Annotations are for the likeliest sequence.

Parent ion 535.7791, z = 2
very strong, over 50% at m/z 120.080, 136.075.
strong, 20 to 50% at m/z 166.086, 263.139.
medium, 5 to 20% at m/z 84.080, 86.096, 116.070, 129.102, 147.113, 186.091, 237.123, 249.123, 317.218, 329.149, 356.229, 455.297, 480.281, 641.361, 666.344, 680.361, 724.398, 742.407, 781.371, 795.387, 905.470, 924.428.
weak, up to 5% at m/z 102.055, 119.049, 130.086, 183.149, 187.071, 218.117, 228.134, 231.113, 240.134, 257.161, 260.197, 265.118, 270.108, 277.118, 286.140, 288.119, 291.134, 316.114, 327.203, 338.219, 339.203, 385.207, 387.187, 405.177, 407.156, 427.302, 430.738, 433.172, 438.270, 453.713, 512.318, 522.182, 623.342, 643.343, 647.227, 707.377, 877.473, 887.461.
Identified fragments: 84.080: imm K-NH3, 102.055: imm E, 120.080: imm F, 136.075: imm Y, 166.086: y1, 187.071: int. GE, 228.134: int. QV, 237.123: int. TY-CO, 240.134: b2-NH3, 257.161: b2, 265.118: int. TY, 270.108: int. GET-H2O, 286.140: int. VGE, 288.119: int. GET, 327.203: int. QVV, 329.149: y2, 338.219: b3-H2O, 339.203: b3-NH3, 356.229: b3, 385.207: int. VVGE, 387.187: int. VGET, 427.302: a4, 438.270: b4-NH3, 455.297: b4, 512.318: b5, 641.361: b6, 724.398: b7-H2O, 742.407: b7, 877.473: a8, 887.461: b8-H2O, 905.470: b8
What it could be:
* KQVVGETYF, 99%
Chemical formula: C50H75N11O15
Mass error: -0.7 ppm
Intensity explained: 63%
Cleavages seen: 7 of 8
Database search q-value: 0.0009
Neutral mass: 1069.544 Da
Termini: one end was not made by the enzyme

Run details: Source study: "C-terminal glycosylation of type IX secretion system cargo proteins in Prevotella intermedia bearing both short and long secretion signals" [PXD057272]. Organism(s): Prevotella intermedia ATCC 25611 = DSM 20706. Sample details: strain: ATCC 25611; medium: brain-heart infusion and tryptic soy broth with hemin, vitamin K and cysteine; time: 24 h growth. Proteins were cut into peptides with trypsin. Data acquired on Orbitrap Fusion Lumos.